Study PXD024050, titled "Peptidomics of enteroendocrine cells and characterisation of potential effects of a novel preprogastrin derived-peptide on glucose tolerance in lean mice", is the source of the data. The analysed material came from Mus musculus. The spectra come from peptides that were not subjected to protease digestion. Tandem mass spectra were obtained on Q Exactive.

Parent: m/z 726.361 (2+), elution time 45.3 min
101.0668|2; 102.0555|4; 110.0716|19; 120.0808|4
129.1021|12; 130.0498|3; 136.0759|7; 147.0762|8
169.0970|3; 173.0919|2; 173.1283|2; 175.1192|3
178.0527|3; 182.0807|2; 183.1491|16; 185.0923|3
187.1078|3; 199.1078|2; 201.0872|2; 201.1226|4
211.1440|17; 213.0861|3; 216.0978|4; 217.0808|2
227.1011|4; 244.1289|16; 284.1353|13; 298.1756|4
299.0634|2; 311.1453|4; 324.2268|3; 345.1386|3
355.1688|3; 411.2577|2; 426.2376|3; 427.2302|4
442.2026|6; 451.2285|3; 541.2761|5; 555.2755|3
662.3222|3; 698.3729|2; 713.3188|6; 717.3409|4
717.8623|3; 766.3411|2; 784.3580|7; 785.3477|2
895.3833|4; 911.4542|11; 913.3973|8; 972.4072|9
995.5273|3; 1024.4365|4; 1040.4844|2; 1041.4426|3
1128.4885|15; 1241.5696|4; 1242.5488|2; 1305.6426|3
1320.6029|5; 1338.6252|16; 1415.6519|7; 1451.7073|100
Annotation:
147.0762,y1 +Q
284.1353,y2 +H
355.1688,y3 +A
442.2026,y4 +S
541.2761,y5 +V
713.3188,y7 +GD
784.3580,y8 +A
913.3973,y9 +E
1041.4426,y10 +Q
1128.4885,y11 +S
1241.5696,y12 +L
1338.6252,y13 +P
211.1440,b2 +LP
324.2268,b3 +L
411.2577,b4 +S
911.4542,b9
1305.6426,b13
130.0498,y1-NH3
766.3411,y8-H2O
895.3833,y9-H2O
1024.4365,y10-NH3
1320.6029,y13-H2O
183.1491,a2
1451.7073,p
169.0970,internal VS-H2O
173.0919,internal EA-CO
173.1283,internal LS-CO
187.1078,internal VS
201.0872,internal EA
201.1226,internal LS
216.0978,internal SQ
298.1756,internal PLS
345.1386,internal SQE
555.2755,internal PLSQE
102.0555,immonium E
110.0716,immonium H
Leading candidate: LPLSQEAGDVSAHQ, 0.99
PTMs: none; Formula: C61H98N18O23; Matched intensity: 73%; Backbone bonds with an ion: 12 of 13; Source protein: Matrilysin (Mmp7, Q10738); Species: Mus musculus; Neutral mass: 1450.707 Da